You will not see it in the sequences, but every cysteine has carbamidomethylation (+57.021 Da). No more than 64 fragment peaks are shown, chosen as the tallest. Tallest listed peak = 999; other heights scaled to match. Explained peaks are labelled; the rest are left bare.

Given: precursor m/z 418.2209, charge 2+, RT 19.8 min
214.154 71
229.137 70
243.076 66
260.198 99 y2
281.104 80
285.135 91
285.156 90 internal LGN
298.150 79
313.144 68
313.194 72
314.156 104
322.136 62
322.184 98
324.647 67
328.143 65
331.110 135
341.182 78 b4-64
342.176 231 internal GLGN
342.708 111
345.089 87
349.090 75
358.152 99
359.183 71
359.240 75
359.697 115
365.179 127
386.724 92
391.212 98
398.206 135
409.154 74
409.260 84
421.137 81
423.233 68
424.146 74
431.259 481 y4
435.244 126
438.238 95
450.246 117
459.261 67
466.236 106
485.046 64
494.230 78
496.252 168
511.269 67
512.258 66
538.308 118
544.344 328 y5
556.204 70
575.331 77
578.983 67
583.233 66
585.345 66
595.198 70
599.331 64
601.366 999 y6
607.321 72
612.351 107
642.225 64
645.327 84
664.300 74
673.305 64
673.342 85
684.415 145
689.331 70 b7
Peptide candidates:
1) SM(ox)GLGNIK [99%]
Modifications: oxidation on M2
Precursor mass error: +0.4 ppm
Share of listed intensity explained: 33%
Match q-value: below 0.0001
Protein match: Immunity protein CdzI (cdzI, A0A0H3IZB7)

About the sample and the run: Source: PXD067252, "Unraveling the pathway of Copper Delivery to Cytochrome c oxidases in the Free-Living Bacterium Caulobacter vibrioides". The sample under study is from Caulobacter vibrioides NA1000. Experimental condition: strain: NA1000; material: whole cells. Protein digestion was performed with trypsin. Measurements were performed with timsTOF Pro as the instrument.